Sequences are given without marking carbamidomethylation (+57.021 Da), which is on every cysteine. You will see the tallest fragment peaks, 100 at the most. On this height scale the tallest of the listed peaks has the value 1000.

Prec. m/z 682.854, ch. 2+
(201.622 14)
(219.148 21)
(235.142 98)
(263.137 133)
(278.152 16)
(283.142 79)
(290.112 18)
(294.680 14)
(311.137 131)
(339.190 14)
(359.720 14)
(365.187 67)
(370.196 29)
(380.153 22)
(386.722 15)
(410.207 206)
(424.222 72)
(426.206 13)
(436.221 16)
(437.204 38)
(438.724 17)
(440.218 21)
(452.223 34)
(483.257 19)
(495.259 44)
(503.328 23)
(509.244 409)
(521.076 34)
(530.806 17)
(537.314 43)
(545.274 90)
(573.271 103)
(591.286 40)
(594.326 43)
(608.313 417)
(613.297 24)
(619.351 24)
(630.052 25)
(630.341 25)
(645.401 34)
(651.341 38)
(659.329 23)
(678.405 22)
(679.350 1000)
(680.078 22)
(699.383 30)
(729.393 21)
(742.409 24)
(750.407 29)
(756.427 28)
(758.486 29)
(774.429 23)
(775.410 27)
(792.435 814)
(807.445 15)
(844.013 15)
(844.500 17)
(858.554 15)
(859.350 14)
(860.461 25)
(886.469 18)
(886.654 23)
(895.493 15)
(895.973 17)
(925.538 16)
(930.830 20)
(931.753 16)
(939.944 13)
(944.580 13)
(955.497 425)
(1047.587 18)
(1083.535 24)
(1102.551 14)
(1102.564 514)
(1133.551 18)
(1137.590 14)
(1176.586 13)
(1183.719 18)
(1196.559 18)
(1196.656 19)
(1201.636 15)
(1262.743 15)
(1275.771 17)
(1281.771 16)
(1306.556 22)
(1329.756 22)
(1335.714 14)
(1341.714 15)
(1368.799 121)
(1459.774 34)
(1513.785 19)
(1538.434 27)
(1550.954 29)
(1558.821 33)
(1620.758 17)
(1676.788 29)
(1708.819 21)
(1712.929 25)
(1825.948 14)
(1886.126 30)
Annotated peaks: y3 (452.223) | y4 (509.244) | y5 (608.313) | y6 (679.350) | y7 (792.435) | y8 (955.497) | y9 (1102.564) | y10 (1201.636) | b2 (263.137) | b3 (410.207) | b4 (573.271) | y5-NH3 (591.286) | y7-NH3 (775.410) | a2 (235.142) | a4 (545.274) | internal FY-CO (283.142) | internal FY (311.137) | internal FYL (424.222) | internal FYLA (495.259)
Proposed peptide: YVFYLAVGNYR [secure]
Matched intensity: 71% | Bonds covered: 8 of 10 | Organism: Mus musculus | Precursor neutral mass: 1363.693 Da

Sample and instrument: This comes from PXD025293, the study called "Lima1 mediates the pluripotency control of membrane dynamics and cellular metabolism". Origin (species): Mus musculus. Experimental condition: treatment: proximity-dependent biotinylation of Lima1 interactors; extract: anti-biotin antibody enrichment of biotinylated peptides. Proteins were proteolysed with trypsin. Measured on timsTOF Pro. Charge deconvolution was applied to those fragments whose charge was readable.